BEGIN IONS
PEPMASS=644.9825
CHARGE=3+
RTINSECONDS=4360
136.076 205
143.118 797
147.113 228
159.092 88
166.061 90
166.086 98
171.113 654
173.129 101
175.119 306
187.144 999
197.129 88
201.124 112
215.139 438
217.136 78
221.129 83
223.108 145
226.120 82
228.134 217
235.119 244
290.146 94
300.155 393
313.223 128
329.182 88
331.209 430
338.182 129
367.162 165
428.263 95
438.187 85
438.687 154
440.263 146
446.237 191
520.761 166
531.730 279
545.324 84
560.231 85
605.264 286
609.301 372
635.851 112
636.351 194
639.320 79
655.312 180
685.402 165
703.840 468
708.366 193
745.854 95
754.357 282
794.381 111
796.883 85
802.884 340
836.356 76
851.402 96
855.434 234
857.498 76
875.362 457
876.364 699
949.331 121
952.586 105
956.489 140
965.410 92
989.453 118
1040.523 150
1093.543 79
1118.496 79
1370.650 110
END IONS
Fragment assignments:
136.076 imm(Y)
175.119 y1
187.144 a2
197.129 b2-H2O
215.139 b2
329.182 b3
331.209 y3
446.237 y4
609.301 y5
708.366 y6
754.357 y12^2
802.884 y13^2
855.434 y7
956.489 y8
1093.543 y9
1370.650 y11
Peptide: TLNPHYNHTFVYN(+0.98)GVR [0.99]
Modified residues: deamidation on N13 | Calculated mass: 1931.9278 Da | Intensity explained: 34% | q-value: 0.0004 | Source protein: Synaptotagmin-like protein 4 (SYTL4, Q96C24) | Organism: Homo sapiens | Precursor neutral mass: 1931.926 Da | Residues whose order the peaks leave open: T1-L2, Y6-N7, G14-V15

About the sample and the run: The study's record names Homo sapiens and Mus musculus. The protein sample was treated with trypsin for digestion. These spectra were measured on Q Exactive.